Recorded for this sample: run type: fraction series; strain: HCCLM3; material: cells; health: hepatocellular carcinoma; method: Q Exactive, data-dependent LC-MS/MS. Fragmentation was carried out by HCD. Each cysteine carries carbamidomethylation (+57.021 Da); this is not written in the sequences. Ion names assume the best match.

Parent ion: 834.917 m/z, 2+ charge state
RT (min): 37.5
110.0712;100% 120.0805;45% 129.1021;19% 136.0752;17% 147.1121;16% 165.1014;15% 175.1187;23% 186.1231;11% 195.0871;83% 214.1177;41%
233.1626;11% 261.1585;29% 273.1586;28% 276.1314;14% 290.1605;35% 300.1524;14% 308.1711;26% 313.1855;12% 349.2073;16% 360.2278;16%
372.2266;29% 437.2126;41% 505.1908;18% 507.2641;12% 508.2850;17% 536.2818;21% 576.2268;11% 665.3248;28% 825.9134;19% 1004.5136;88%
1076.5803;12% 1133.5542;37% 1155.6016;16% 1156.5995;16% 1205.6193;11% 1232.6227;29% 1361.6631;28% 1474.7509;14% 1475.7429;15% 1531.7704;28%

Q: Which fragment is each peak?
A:
110.0712 → immonium H
120.0805 → immonium F
175.1187 → y1
195.0871 → b2
290.1605 → b3-H2O
300.1524 → internal-GLE
308.1711 → b3
437.2126 → b4
507.2641 → y4
508.2850 → a5
536.2818 → b5
665.3248 → b6
825.9134 → p-H2O²⁺
1004.5136 → y9
1133.5542 → y10
1232.6227 → y11
1361.6631 → y12
1474.7509 → y13
1475.7429 → y13 13C
1531.7704 → y14

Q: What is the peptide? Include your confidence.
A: HGLEVEPSALEQGFR [0.99]

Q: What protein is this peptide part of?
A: Haloacid dehalogenase-like hydrolase domain-containing protein 3 (HDHD3, Q9BSH5), residues 36 to 50.

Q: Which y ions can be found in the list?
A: y1, y4, y9, y10, y11, y12, y13 and y14.

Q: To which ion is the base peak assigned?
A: The ion observed at m/z 110.0712 is immonium H. It represents the immonium ion of histidine.